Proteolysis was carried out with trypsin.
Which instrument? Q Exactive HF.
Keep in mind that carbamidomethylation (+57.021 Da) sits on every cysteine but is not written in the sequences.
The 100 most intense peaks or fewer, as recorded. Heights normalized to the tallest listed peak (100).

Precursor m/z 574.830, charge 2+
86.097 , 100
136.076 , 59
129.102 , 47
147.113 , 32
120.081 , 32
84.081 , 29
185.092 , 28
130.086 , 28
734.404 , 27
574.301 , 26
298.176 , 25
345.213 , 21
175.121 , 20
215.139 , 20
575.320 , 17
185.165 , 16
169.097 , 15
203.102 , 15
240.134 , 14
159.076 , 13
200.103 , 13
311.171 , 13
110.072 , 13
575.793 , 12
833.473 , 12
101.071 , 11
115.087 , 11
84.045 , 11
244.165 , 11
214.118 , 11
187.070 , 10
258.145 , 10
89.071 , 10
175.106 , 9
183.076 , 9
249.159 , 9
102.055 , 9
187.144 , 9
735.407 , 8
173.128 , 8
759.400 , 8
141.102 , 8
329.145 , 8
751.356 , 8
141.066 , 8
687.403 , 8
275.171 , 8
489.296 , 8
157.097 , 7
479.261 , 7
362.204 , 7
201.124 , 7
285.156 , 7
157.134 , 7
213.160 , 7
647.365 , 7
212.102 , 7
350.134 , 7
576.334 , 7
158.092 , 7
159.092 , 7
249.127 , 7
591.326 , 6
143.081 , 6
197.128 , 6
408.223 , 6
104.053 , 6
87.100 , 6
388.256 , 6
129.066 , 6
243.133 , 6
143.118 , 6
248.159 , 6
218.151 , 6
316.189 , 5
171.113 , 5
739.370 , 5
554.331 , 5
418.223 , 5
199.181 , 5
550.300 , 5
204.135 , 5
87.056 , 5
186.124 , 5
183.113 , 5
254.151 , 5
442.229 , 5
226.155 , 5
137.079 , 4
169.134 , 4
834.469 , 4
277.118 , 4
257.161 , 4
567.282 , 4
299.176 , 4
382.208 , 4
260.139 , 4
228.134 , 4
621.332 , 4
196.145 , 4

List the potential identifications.
TTLVSASTLQK [very strong]

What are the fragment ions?
84.05 imm Q-NH3, 84.08 imm K-NH3, 86.10 imm L/I, 87.10 imm L/I isotope, 101.07 imm Q, 129.10 y1-H2O, 130.09 y1-NH3, 147.11 y1, 175.11 a2, 185.09 b2-H2O, 203.10 b2, 257.16 y2-H2O, 258.15 y2-NH3, 275.17 y2, 298.18 b3-H2O, 299.18 b3-H2O isotope, 316.19 b3, 388.26 y3, 489.30 y4, 647.37 y6, 734.40 y7, 735.41 y7 isotope, 833.47 y8, 834.47 y8 isotope

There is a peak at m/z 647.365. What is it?
m/z 647.365 is y6: the last 6 residues (ASTLQK), charge 1+.